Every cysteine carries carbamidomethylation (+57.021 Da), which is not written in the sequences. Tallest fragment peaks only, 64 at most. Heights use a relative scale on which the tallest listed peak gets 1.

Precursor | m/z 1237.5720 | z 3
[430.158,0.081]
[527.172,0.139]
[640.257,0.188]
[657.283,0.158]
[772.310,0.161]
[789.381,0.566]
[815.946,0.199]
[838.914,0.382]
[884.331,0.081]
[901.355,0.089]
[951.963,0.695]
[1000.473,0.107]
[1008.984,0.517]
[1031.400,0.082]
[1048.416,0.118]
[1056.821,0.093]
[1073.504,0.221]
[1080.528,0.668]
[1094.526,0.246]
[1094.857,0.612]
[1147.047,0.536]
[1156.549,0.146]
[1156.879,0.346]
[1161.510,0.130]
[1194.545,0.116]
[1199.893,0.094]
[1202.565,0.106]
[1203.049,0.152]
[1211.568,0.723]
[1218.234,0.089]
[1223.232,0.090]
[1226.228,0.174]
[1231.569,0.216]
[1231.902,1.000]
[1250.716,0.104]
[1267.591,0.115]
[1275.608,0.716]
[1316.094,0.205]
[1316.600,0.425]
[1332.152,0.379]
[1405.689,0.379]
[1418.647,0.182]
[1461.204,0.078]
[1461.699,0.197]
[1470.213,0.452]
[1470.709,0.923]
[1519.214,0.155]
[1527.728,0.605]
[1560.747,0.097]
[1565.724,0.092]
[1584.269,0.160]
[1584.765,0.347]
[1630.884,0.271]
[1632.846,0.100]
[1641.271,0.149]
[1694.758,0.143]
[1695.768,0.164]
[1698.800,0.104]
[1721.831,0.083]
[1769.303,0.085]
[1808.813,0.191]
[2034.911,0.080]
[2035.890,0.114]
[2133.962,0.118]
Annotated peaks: 1080.53: y8; 789.38: y12++; 838.91: y13++; 951.96: y15++; 1008.98: y16++; 1073.50: y17++; 1147.05: y18++; 1211.57: y19++; 1275.61: y20++; 1332.15: y21++; 1405.69: y22++; 1470.21: y23++; 1527.73: y24++; 1584.27: y25++; 1641.27: y26++; 1698.80: y27++; 1156.55: y28+++; 430.16: b5; 657.28: b7; 772.31: b8; 901.36: b9; 1048.42: b10; 1161.51: b11; 1418.65: b13; 1565.72: b14; 1694.76: b15; 1808.81: b16; 2034.91: b18; 2133.96: b19; 1316.09: b23++; 1560.75: y12-NH3; 1000.47: y16-NH3++; 1202.57: y19-H2O++; 1203.05: y19-NH3++; 1461.20: y23-H2O++; 1461.70: y23-NH3++; 1519.21: y24-NH3++; 527.17: b6-NH3; 640.26: b7-NH3; 884.33: b9-NH3; 1031.40: b10-NH3; 1695.77: b29-H2O++; 1231.57: p-H2O+++; 1231.90: p-NH3+++; 1156.88: y28+++ isotope; 1316.60: b23++ isotope; 1470.71: y23++ isotope; 1584.77: y25++ isotope
Sequence: GGEADNLDEFLKEFENPEVPREDQQQQHQQR
Match confidence: 99%
Molecular formula: C156H236N48O58 | Theoretical neutral mass: 3709.6993 Da | Explained intensity: 84% | Protein: Double-strand-break repair protein rad21 homolog (RAD21, O60216) | Protein positions: 407-437 | Protein's organism: Homo sapiens | Observed mass: 3709.694 Da | Residues whose order the peaks leave open: G1-E3, P17-E18, P20-D23, Q24-R31

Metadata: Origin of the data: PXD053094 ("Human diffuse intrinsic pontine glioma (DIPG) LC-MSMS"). The biological material was derived from Homo sapiens. Conditions of this sample: material: anti-Flag immunoprecipitate from whole-cell lysate; extract: Flag affinity pull-down, SDS-PAGE gel bands. Proteolytic enzyme: trypsin. The mass spectrometer used was Q Exactive HF, with HCD as the fragmentation method.